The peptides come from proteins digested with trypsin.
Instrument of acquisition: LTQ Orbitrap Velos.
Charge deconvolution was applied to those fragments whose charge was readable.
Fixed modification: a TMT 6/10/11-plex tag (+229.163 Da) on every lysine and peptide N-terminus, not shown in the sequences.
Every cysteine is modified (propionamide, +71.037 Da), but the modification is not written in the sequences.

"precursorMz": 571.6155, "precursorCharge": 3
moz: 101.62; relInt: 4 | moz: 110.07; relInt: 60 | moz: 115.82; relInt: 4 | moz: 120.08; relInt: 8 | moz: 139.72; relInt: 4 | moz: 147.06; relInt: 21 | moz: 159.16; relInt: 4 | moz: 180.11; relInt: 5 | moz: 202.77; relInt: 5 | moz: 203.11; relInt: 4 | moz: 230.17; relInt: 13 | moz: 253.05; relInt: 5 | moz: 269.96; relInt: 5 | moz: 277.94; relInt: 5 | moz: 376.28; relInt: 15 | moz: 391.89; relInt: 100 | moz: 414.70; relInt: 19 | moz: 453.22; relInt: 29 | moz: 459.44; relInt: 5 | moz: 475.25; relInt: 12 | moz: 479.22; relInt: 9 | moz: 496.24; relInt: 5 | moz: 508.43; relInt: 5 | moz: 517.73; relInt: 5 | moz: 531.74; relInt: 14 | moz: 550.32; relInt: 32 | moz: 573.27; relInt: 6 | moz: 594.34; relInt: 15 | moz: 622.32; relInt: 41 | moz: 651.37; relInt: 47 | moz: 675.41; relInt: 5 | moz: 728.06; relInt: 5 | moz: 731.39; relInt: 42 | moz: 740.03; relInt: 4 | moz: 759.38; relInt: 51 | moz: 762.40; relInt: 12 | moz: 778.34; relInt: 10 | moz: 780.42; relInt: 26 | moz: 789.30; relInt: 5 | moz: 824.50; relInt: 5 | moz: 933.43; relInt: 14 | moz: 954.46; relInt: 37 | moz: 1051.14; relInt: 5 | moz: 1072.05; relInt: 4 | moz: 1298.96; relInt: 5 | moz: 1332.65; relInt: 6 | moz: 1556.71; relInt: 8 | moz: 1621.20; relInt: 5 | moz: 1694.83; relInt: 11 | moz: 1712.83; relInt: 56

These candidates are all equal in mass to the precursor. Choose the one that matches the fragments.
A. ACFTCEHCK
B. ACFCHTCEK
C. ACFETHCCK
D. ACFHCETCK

D: ACFHCETCK. Matches (b and y ions) = 4 for A, 6 for B, 4 for C and 10 for D.

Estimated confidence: 0.99
Annotated peaks:
* 110.07 = Imm-H
* 120.08 = Imm-F
* 230.17 = whole tag
* 376.28 = y1
* 475.25 = b2
* 531.74 = b6^2
* 550.32 = y2
* 622.32 = b3
* 651.37 = y3
* 731.39 = a4
* 759.38 = b4
* 762.40 = y4-H2O
* 780.42 = y4
* 933.43 = b5
* 954.46 = y5
* 1712.83 = parent